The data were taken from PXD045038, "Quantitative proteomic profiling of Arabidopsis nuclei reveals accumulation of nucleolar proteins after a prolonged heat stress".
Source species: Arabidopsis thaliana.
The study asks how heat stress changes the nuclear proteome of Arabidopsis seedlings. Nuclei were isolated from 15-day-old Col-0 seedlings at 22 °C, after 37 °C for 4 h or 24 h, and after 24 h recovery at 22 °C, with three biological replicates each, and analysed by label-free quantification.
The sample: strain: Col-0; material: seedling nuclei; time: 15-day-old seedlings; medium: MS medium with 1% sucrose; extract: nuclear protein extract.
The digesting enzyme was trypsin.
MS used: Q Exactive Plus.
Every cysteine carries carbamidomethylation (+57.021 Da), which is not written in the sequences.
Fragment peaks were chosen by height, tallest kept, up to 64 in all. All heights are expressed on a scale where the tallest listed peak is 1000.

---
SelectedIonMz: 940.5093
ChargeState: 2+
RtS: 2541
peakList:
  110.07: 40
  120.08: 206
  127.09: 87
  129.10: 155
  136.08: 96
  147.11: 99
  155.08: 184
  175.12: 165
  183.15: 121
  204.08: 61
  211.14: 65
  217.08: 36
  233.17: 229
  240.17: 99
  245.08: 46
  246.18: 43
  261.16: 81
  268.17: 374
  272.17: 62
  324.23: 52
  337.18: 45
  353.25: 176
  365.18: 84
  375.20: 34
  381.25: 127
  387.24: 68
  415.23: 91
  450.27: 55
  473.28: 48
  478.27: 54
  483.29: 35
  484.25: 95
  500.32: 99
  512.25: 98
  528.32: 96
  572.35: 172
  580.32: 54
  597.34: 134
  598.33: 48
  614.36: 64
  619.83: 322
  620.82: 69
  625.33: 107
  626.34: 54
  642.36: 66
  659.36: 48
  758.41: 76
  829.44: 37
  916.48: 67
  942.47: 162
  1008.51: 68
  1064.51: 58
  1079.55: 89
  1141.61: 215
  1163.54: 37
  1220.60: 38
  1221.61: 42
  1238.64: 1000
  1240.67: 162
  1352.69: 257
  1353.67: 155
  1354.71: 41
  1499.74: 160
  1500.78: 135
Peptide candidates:
1) GPIIFNPPQSAADVAQVR - secure
Modifications: none; Elemental formula: C84H134N24O25; Monoisotopic mass: 1878.9952 Da; Mass error: +4.7 ppm; Intensity explained: 65%; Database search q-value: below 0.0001; Measured neutral mass: 1879.004 Da; Stretches of unproven order: G1-P2, P8-Q9, A12-D13, A15-V17
Peaks accounted for:
- y12, 1238.64
- b3, 268.17
- y12(2+), 619.83
- y13, 1352.69
- internal IF-28, 233.17
- y11, 1141.61
- F immonium, 120.08
- b2, 155.08
- a4, 353.25
- y5, 572.35
- y1, 175.12
- y14, 1499.74
- b4, 381.25
- internal PI-28, 183.15
- b6-17, 625.33
- a5, 500.32
- a3, 240.17
- b5, 528.32
- a2, 127.09
- internal IF, 261.16
- y7, 758.41
- y9, 916.48
- b6, 642.36
- internal PI, 211.14
- a6, 614.36
- internal PII, 324.23
- y4, 473.28
- y12-17, 1221.61
- y8, 829.44
- internal IFN, 375.20